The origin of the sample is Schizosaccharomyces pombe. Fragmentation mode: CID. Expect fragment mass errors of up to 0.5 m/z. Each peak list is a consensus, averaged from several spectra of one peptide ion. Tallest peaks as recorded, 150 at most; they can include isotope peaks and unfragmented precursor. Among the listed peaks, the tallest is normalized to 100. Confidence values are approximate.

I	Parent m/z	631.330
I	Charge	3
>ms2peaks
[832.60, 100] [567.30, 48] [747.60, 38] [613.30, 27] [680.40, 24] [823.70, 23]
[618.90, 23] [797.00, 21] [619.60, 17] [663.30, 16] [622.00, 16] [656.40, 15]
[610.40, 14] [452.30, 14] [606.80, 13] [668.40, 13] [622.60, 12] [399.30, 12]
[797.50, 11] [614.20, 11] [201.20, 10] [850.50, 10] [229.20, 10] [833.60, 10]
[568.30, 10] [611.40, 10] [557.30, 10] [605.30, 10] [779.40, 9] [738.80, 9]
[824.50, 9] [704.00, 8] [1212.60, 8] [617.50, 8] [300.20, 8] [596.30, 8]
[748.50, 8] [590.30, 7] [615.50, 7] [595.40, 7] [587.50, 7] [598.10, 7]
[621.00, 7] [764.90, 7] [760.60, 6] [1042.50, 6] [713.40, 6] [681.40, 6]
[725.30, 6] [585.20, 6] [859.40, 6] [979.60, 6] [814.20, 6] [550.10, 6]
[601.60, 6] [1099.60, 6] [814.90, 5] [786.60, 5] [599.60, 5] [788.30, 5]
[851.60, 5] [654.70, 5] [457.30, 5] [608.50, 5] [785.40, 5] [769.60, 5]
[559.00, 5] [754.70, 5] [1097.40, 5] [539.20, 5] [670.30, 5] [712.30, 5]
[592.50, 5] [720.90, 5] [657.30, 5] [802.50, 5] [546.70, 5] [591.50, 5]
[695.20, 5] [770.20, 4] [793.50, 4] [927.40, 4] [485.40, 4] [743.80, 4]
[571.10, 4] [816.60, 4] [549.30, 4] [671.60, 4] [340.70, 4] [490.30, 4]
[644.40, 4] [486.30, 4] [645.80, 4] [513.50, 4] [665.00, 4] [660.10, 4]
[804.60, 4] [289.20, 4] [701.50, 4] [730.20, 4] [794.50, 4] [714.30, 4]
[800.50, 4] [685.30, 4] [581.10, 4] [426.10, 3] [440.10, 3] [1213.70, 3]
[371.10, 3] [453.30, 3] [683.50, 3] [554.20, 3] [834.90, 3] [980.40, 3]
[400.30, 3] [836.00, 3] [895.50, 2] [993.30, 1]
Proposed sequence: DIAVSAVGSIEGLLDYNR
Assignment confidence: 0.99
Elemental formula: C82H134N22O29; Theoretical neutral mass: 1890.9687 Da; Intensity explained: 50%; Protein's organism: Schizosaccharomyces pombe; Residues the ladder does not order: D1-I2, N17-R18
Peak labels:
201.20: a2
229.20: b2
289.20: y2
300.20: b3
399.30: b4
400.30: b4 13C
452.30: y3
453.30: y3 13C
549.30: y4-H2O
557.30: b6
567.30: y4
568.30: y4 13C
606.80: b13^2
618.90: y11^2
656.40: b7
657.30: b7 13C
663.30: b14^2 or y5-NH3
668.40: y12^2
680.40: y5
681.40: y5 13C
704.00: y13^2
713.40: b8
747.60: y14^2
793.50: y6
797.00: y15^2
800.50: b9
823.70: y16-H2O^2
832.60: y16^2
850.50: y7
851.60: y7 13C
979.60: y8
980.40: y8 13C
1042.50: b11
1099.60: b12
1212.60: b13
1213.70: b13 13C